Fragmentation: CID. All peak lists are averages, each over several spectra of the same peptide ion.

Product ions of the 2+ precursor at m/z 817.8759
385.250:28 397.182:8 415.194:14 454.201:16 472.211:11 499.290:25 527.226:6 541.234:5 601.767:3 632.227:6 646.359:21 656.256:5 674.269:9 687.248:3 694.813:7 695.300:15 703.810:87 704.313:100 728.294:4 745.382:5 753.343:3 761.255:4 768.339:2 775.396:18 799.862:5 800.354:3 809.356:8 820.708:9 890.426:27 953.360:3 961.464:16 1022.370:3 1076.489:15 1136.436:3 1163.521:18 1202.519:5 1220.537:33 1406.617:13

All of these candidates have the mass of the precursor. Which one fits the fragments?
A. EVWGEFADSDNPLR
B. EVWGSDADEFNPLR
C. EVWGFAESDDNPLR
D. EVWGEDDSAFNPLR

B, peptide EVWGSDADEFNPLR. Matched b and y fragment ions: 10 for A, 16 for B, 10 for C and 11 for D.

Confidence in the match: secure
Peak labels: 704.313 is y12^2 iso1, 703.810 is y12^2, 1220.537 is y11, 385.250 is y3, 890.426 is y7, 499.290 is y4, 646.359 is y5, 1163.521 is y10, 775.396 is y6, 454.201 is b4-H2O, 961.464 is y8, 1076.489 is y9, 695.300 is y12-NH3^2, 415.194 is b3, 1406.617 is y12, 472.211 is b4, 674.269 is b6, 809.356 is precursor-NH3^2, 397.182 is b3-H2O, 694.813 is y12-H2O^2, 656.256 is b6-H2O, 1202.519 is y11-H2O, 541.234 is b5-H2O, 753.343 is y13^2, 1136.436 is b10, 601.767 is y11-H2O^2